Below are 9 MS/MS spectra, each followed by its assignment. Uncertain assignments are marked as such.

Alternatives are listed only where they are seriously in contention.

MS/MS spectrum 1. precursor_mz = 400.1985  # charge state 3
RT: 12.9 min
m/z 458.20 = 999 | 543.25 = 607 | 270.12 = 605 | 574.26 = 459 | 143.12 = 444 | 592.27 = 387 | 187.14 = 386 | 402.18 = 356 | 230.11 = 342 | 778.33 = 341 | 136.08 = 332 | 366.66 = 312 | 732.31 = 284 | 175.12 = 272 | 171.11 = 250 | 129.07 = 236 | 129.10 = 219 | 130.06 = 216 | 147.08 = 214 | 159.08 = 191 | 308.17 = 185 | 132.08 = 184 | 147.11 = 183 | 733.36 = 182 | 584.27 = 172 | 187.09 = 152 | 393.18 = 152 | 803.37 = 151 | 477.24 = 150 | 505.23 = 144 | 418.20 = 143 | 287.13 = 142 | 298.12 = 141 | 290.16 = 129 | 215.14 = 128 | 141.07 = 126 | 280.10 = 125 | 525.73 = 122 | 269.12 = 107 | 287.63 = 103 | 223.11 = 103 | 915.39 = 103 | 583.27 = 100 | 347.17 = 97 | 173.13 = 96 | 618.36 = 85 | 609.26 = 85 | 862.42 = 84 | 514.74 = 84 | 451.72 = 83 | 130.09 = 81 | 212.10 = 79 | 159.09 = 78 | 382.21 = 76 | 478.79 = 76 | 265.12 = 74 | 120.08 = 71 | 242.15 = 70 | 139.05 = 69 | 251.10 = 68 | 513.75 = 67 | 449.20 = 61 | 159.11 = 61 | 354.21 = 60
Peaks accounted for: 143.12 a2 | 171.11 b2 | 175.12 y1 | 287.63 y5-18^2 | 308.17 internal GIH | 449.20 y7-18^2 | 458.20 y7^2 | 477.24 y4 | 514.74 y8^2 | 543.25 y9^2 | 574.26 y5-18 | 592.27 y5 | 778.33 y6 | 915.39 y7
Assignment: LGIHE(cam)DSTNR
Posterior probability: 75%

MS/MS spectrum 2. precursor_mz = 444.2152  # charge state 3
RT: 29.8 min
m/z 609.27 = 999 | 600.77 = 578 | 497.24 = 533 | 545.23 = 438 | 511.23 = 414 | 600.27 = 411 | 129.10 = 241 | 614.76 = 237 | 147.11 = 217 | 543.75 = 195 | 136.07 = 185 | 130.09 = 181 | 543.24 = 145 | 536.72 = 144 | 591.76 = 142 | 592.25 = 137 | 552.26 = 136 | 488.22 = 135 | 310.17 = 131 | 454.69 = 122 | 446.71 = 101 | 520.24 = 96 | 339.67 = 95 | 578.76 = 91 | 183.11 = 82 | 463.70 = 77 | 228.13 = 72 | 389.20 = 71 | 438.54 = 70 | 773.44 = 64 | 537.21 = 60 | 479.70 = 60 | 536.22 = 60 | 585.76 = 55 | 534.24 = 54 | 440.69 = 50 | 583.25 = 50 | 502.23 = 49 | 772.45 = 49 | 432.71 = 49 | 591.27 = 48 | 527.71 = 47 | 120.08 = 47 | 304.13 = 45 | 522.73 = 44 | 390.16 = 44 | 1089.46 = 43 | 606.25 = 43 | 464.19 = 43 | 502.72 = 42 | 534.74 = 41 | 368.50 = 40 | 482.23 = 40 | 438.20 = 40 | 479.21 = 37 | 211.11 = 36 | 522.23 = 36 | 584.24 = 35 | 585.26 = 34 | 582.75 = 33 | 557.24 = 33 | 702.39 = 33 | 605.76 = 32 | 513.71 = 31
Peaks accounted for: 129.10 y1-18 | 130.09 y1-17 | 136.07 Y immonium | 147.11 y1 | 211.11 b2-17 | 228.13 b2 | 310.17 y2 | 368.50 y9^3 | 438.54 p-17^3 | 488.22 y8^2 | 543.24 y9-18^2 | 543.75 y9-17^2 | 552.26 y9^2 | 600.27 y10-18^2 | 600.77 y10-17^2 | 609.27 y10^2
Assignment: LNQVNVVSEYK plus a calcium ion in place of two protons (+37.947 Da), site not determined
Posterior probability: 90%

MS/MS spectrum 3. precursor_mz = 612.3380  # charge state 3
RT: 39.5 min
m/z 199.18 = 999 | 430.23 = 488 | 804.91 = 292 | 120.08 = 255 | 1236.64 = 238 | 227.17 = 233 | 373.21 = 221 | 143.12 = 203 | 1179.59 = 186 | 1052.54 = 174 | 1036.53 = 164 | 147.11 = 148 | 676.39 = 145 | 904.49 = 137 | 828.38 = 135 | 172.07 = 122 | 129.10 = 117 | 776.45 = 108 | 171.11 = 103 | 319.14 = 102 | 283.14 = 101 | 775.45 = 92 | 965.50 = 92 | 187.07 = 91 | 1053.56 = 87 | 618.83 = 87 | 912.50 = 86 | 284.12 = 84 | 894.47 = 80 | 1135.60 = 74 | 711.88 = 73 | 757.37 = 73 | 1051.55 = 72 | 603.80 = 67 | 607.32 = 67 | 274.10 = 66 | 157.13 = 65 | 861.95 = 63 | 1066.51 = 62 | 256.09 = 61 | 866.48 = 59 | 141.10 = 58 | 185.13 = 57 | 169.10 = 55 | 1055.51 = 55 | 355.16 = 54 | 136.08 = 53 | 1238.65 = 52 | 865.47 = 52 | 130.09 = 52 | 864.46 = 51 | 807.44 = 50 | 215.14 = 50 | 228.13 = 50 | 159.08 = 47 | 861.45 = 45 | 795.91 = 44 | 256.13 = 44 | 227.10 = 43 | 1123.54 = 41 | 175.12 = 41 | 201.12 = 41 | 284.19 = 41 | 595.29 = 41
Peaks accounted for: 129.10 y1-18 | 130.09 y1-17 | 143.12 internal IG-28 | 147.11 y1 | 159.08 internal GE-28 | 171.11 internal IG | 187.07 internal GE | 199.18 a2 | 201.12 internal VT | 227.17 b2 | 256.09 internal GES-18 | 256.13 internal PE(cam)-28 | 274.10 internal GES | 284.12 internal PE(cam) | 284.19 b3 | 430.23 y3 | 618.83 y11^2 | 711.88 y13^2 | 795.91 y15-18^2 | 804.91 y15^2 | 861.45 y16^2 | 861.95 y16^2 isotope | 894.47 y7 | 965.50 y8 | 1036.53 y9 | 1135.60 y10
Assignment: IIGESVTVAAHDVIPE(cam)K
Posterior probability: 55%
Alternatives: IIGESVTVAAHD(cam)VIPEK, 10%; IIGESVTVAAH(cam)DVIPEK, 10%
These differ only in where the modification sits.

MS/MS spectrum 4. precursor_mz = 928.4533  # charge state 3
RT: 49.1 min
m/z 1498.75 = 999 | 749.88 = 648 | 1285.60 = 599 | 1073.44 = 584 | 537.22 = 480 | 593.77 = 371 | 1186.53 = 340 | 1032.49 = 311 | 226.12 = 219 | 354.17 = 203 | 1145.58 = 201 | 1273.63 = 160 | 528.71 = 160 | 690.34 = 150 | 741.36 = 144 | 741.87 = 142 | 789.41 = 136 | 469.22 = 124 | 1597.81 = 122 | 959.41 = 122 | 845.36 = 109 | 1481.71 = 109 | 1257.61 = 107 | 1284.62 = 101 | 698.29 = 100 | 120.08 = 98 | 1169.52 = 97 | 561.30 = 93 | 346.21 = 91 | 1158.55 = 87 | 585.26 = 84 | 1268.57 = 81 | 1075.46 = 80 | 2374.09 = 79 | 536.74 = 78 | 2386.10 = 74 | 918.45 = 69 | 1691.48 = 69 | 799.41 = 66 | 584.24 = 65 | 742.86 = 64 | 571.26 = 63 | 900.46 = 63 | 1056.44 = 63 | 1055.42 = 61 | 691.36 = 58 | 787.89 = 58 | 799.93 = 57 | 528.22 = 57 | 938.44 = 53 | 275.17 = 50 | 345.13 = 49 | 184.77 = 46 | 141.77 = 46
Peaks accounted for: 120.08 F immonium | 226.12 internal PQ | 275.17 y2 | 346.21 y3 | 354.17 internal PQQ | 469.22 b4 | 528.22 b9-18^2 | 528.71 b9-17^2 | 537.22 b9^2 | 561.30 y5 | 584.24 b5 | 585.26 b10-17^2 | 593.77 b10^2 | 690.34 y6 | 698.29 b6 | 741.36 y13-17^2 | 749.88 y13^2 | 789.41 y7 | 799.41 y14^2 | 845.36 b7 | 918.45 y8 | 959.41 b8 | 1032.49 y9 | 1073.44 b9 | 1145.58 y10 | 1186.53 b10 | 1257.61 a11 | 1268.57 b11-17 | 1273.63 y11 | 1285.60 b11 | 1481.71 y13-17 | 1498.75 y13 | 1597.81 y14
Assignment: HSMLN(deam)NFNNIVPQQLNEVENTAQK
Posterior probability: 85%
Alternatives: HSMLNN(deam)FNNIVPQQLNEVENTAQK, 15%
These differ only in where the modification sits.
Elemental formula: C118H187N35O41S
Precursor mass error: +1.3 ppm
Share of listed intensity explained: 83%

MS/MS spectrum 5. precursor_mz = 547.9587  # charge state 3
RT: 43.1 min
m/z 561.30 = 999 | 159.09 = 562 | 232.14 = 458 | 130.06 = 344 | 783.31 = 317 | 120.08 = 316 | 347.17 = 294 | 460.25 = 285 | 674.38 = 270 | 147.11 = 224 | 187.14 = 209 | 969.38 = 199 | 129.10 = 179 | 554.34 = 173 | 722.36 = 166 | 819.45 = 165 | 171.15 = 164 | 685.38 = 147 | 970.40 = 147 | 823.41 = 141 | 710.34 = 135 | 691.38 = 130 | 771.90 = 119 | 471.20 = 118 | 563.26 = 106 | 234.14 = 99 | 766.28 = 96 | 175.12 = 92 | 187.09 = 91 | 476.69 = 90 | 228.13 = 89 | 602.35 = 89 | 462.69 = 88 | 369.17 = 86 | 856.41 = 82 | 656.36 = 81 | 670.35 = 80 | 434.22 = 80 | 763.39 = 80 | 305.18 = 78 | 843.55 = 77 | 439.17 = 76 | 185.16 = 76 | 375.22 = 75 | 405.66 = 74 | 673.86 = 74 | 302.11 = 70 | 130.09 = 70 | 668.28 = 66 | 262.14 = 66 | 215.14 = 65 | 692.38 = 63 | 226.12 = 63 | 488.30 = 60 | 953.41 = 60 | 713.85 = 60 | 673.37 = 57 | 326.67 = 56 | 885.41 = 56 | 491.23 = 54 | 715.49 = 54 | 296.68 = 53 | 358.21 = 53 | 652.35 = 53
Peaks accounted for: 120.08 F immonium | 129.10 y1-18 | 130.09 y1-17 | 147.11 y1 | 171.15 a2 | 234.14 y2 | 305.18 y3 | 434.22 y4 | 563.26 y5 | 602.35 b5-18 | 673.37 b6-18 | 691.38 b6 | 710.34 y6 | 713.85 y12-17^2 | 722.36 y12^2 | 763.39 y13-17^2 | 771.90 y13^2 | 819.45 b7 | 823.41 y7
Assignment: VVNH(cam)IAQLFEEASK
Posterior probability: 70%

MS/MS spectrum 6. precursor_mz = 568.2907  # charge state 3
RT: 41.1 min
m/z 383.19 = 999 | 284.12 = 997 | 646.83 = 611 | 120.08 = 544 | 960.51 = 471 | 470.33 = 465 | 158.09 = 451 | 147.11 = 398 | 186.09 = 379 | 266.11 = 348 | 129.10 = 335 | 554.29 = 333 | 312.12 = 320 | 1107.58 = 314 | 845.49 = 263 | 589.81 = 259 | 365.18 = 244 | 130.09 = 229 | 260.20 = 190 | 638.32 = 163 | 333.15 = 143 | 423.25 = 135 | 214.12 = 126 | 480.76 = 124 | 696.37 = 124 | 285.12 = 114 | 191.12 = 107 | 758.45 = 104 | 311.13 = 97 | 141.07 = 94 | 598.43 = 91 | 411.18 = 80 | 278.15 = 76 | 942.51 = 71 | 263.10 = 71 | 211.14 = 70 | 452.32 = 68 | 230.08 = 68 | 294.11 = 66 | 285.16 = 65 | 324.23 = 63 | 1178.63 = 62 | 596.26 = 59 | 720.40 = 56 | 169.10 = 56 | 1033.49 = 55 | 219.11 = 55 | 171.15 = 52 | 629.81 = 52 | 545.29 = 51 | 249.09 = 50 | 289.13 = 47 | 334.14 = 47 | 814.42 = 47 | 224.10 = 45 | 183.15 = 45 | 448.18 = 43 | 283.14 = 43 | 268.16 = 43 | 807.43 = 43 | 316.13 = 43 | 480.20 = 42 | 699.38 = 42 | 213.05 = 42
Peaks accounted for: 120.08 F immonium | 129.10 y1-18 | 130.09 y1-17 | 147.11 y1 | 158.09 internal NA-28 | 183.15 internal PL-28 | 186.09 internal NA | 191.12 internal AF-28 | 211.14 internal PL | 213.05 b2 | 214.12 internal VN | 219.11 internal AF | 260.20 y2 | 263.10 internal FD | 284.12 a3 | 289.13 internal C(cam)K | 294.11 b3-18 | 312.12 b3 | 324.23 internal PLL | 333.15 internal NAF | 334.14 internal AFD | 383.19 a4 | 411.18 b4 | 423.25 y7^2 | 448.18 internal NAFD | 452.32 y4-18 | 470.33 y4 | 480.76 y8^2 | 545.29 y9-18^2 | 554.29 y9^2 | 589.81 y10^2 | 596.26 b6 | 598.43 y5 | 638.32 y11-17^2 | 646.83 y11^2 | 696.37 y12^2 | 758.45 y6 | 845.49 y7 | 942.51 y8-18 | 960.51 y8 | 1107.58 y9
Assignment: DN(-nh3)VVNAFDSC(cam)KPLLK
Posterior probability: 30%

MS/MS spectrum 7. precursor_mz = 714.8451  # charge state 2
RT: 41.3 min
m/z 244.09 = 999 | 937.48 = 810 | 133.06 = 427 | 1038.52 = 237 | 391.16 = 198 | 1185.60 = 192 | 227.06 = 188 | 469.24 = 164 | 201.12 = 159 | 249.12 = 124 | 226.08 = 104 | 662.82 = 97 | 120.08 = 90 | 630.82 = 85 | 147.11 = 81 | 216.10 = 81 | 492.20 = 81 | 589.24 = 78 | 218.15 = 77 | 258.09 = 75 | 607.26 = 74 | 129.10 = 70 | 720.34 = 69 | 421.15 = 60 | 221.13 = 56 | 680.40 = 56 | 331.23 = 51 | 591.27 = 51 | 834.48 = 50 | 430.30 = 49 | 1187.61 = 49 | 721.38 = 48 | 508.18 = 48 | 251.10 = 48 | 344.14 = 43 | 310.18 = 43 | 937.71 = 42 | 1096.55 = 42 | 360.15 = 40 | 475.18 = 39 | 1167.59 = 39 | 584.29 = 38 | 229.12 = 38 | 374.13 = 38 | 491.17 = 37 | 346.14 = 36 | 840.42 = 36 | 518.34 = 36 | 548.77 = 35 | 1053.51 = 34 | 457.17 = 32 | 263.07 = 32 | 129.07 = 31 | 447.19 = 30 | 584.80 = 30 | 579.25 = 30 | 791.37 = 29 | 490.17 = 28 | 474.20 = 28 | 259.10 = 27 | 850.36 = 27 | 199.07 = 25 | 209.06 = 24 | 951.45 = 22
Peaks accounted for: 120.08 F immonium | 129.10 y1-18 | 147.11 y1 | 201.12 y2-17 | 216.10 a2 | 218.15 y2 | 221.13 internal FT-28 | 226.08 b2-18 | 227.06 b2-17 | 244.09 b2 | 249.12 internal FT | 251.10 internal YS | 258.09 internal PC(cam) | 331.23 y3 | 374.13 b3-17 | 391.16 b3 | 421.15 internal PC(cam)Y | 430.30 y4 | 469.24 y8^2 | 475.18 b4-17 | 492.20 b4 | 720.34 internal PC(cam)YSVL | 840.42 y7 | 937.48 y8 | 1038.52 y9 | 1167.59 y10-18
Assignment: N(deam)QFTPC(cam)YSVLAK
Posterior probability: 80%
Alternatives: NQ(deam)FTPC(cam)YSVLAK, 15%
These differ only in where the modification sits.

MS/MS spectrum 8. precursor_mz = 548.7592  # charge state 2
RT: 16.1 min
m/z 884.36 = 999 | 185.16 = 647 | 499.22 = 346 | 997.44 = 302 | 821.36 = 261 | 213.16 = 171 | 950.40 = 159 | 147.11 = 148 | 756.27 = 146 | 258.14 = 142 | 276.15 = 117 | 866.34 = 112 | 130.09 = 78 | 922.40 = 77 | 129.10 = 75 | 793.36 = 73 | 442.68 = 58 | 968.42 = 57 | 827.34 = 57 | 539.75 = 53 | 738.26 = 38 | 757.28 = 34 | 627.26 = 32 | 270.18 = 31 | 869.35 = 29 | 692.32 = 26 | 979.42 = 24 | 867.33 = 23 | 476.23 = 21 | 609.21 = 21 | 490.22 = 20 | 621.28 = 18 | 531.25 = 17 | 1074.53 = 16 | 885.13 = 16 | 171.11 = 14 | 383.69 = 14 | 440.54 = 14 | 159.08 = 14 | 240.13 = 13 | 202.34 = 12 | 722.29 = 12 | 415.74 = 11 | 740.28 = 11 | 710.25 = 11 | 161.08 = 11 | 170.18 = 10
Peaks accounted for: 129.10 y1-18 | 130.09 y1-17 | 147.11 y1 | 171.11 internal LG | 185.16 a2 | 213.16 b2 | 258.14 y2-18 | 270.18 b3 | 276.15 y2 | 442.68 y8^2 | 476.23 y4 | 490.22 y9-18^2 | 499.22 y9^2 | 539.75 p-18^2 | 621.28 b6 | 627.26 y5 | 692.32 b7 | 793.36 a8 | 821.36 b8 | 827.34 y7 | 866.34 y8-18 | 867.33 y8-17 | 884.36 y8 | 922.40 a9 | 950.40 b9 | 979.42 y9-18 | 997.44 y9
Assignment: VLGAEEAEEK, carrying a sodium ion in place of a proton (+21.982 Da) at an undetermined site
Posterior probability: 90%

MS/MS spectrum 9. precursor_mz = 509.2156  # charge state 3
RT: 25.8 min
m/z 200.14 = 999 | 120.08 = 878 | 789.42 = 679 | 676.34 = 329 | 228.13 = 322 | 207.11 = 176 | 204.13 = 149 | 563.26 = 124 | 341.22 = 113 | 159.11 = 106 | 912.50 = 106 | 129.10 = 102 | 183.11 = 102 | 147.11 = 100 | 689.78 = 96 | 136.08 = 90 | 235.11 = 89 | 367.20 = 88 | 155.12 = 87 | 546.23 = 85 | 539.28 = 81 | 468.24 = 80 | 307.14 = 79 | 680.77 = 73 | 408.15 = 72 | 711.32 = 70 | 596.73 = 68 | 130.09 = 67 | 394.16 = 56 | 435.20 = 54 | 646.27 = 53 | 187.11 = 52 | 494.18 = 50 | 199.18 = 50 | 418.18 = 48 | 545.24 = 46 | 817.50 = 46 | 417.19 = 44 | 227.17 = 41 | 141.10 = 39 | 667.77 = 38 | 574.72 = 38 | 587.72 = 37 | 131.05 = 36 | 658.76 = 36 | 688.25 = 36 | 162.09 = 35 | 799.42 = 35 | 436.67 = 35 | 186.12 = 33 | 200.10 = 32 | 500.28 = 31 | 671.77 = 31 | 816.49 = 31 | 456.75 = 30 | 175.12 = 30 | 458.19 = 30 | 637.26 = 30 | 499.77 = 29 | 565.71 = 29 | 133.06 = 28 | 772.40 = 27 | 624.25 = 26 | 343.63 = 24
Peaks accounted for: 120.08 F immonium | 129.10 y1-18 | 130.09 y1-17 | 136.08 Y immonium | 147.11 y1 | 186.12 y2-18 | 187.11 y2-17 | 204.13 y2 | 207.11 a2 | 235.11 b2 | 367.20 y3 | 468.24 y4 | 539.28 y5 | 587.72 y12-18^2 | 596.73 y12^2 | 637.26 y13-18^2 | 646.27 y13^2 | 680.77 y14-18^2 | 689.78 y14^2 | 711.32 y7
Assignment: FSVSGEGEGDATYGK plus a sodium ion in place of a proton (+21.982 Da), site not determined
Posterior probability: 90%

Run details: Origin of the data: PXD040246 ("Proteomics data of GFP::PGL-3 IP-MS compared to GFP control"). Material from Caenorhabditis elegans was analysed. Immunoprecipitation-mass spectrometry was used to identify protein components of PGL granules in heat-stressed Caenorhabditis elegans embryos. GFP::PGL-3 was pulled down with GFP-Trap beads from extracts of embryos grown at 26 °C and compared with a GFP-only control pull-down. Recorded for this sample: material: embryos; treatment: heat stress (26 °C); extract: GFP-Trap immunoprecipitation. The digesting enzyme was trypsin. Fragment spectra were generated by HCD and measured on Orbitrap Exploris 480.